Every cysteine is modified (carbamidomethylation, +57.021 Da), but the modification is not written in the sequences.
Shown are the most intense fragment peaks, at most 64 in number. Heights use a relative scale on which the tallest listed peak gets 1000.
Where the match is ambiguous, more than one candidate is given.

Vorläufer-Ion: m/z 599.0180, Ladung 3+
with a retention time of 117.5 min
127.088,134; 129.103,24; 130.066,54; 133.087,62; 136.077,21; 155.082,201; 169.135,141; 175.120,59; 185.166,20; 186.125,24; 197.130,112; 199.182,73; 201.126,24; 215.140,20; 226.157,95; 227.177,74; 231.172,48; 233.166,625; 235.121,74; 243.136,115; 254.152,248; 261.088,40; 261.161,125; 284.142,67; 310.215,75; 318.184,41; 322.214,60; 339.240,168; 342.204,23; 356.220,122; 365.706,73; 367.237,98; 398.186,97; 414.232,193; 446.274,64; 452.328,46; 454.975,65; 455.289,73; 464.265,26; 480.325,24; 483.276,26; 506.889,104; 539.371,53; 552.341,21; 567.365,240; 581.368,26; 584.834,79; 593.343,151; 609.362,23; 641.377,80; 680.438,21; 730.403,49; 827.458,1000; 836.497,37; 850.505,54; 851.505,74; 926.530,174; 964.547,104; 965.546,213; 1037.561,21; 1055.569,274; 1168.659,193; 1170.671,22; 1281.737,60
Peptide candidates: {"FLGPVILEVPHFASLR": 0.99}
Formula: C87H135N21O20
Monoisotopic mass: 1794.0192 Da
Intensity explained: 73%
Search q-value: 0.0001
Neutral mass: 1794.032 Da
Labelled peaks:
int. GP-CO	127.09
int. GP	155.08
int. PV-CO	169.14
y1	175.12
int. PV	197.13
int. IL-CO	199.18
int. SL	201.13
int. LE-CO	215.14
int. IL	227.18
a2	233.17
int. PH	235.12
int. LE	243.14
int. GPV	254.15
b2	261.16
int. PVI	310.22
b3	318.18
int. LEV	342.20
int. ILE	356.22
y6^2	365.71
int. LGPV	367.24
y7^2	414.23
y4	446.27
int. VILE	455.29
int. PVILE	552.34
y10^2	584.83
y5	593.34
y11^2	641.38
y6	730.40
y7	827.46
b8-H2O	851.51
y8	926.53
y9-H2O	1037.56
y9	1055.57
y10	1168.66
y11	1281.74

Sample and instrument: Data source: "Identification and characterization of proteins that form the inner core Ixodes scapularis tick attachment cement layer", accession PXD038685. The study covers Ixodes scapularis and Oryctolagus cuniculus. Conditions of this sample: extract: urea protein extract, trypsin digest. Digestion of the proteins employed trypsin. The instrument used was Q Exactive HF.